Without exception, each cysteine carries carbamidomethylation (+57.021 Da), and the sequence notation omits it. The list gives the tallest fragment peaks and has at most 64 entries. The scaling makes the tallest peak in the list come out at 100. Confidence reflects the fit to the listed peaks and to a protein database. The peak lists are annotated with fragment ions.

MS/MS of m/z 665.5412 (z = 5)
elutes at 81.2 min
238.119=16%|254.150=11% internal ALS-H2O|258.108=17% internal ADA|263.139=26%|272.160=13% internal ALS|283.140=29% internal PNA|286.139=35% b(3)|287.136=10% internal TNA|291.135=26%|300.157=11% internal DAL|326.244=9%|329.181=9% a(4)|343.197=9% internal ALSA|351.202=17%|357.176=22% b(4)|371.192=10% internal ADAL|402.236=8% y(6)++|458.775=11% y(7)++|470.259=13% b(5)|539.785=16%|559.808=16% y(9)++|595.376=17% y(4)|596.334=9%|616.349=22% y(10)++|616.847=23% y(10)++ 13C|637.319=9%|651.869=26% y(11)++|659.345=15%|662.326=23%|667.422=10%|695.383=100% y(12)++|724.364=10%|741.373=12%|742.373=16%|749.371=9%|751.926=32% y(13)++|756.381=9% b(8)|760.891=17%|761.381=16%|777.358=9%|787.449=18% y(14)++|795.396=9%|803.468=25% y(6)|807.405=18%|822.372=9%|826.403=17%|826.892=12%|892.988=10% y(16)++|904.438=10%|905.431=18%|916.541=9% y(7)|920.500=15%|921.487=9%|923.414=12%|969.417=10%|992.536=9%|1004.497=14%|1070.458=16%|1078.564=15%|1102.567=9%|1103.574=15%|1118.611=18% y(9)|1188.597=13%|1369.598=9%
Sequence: VADALTNAVAHVDDM(+15.99)PNALSALSDLHAHK(+42.01)LR
ID confidence: 35%

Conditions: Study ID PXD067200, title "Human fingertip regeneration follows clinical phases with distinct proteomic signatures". Sample origin: Homo sapiens. Wound fluid proteins separated by gel; gel regions excised, reduced, alkylated, in-gel trypsin digested; retention time peptide standards spiked; nano-LC with trap column, 90 min gradient; Q Exactive HF data-dependent acquisition, label-free. Cleavage enzyme: trypsin. Instrument of acquisition: Q Exactive HF.